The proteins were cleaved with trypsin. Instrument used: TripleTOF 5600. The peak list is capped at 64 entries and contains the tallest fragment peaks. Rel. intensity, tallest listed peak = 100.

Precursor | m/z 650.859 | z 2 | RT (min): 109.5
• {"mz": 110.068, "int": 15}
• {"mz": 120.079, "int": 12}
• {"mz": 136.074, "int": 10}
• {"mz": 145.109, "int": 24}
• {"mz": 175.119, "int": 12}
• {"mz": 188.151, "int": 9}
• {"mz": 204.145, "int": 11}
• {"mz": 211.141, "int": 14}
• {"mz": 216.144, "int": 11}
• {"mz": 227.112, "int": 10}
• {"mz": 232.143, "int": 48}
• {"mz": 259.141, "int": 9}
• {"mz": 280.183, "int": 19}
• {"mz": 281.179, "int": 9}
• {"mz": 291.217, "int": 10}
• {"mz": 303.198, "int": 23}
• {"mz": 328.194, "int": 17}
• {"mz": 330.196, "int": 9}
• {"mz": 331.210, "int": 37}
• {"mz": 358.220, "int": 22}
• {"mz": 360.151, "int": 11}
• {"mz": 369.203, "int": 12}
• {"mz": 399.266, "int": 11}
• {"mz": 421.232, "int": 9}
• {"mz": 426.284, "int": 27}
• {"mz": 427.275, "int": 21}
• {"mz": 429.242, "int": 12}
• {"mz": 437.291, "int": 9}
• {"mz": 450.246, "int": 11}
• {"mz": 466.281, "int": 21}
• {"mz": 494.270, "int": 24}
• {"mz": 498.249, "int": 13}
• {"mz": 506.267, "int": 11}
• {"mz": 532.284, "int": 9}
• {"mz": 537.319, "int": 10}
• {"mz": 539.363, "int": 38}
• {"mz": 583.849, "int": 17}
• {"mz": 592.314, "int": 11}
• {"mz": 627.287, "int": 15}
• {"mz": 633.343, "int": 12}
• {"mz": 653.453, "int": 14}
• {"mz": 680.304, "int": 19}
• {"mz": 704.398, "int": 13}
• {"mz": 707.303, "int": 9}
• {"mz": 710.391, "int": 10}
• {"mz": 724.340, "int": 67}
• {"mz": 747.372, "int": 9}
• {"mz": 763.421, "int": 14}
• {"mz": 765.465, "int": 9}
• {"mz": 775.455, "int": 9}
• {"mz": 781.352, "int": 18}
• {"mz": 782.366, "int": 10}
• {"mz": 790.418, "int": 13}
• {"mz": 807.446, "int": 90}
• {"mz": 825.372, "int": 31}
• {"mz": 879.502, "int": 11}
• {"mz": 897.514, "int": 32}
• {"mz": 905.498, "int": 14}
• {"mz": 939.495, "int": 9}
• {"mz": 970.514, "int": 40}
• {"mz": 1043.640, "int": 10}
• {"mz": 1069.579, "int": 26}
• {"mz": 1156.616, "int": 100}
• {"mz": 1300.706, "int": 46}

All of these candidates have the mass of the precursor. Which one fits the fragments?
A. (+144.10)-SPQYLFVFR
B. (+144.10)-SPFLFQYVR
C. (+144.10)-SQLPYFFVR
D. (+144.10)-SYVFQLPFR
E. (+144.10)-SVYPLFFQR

Candidate E. Matched b and y ions by option: 3 for A, 3 for B, 3 for C, 5 for D and 10 for E.

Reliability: secure, 99%
Peaks accounted for: 807.446 (y6) | 232.143 (b1) | 1300.706 (p) | 970.514 (y7) | 331.210 (b2) | 1069.579 (y8) | 494.270 (b3) | 145.109 (intact tag) | 466.281 (a3) | 704.398 (b5) | 790.418 (y6-NH3) | 175.119 (y1) | 120.079 (imm. F) | 633.343 (internal PLFFQ) | 450.246 (y3) | 204.145 (a1) | 710.391 (y5) | 136.074 (imm. Y)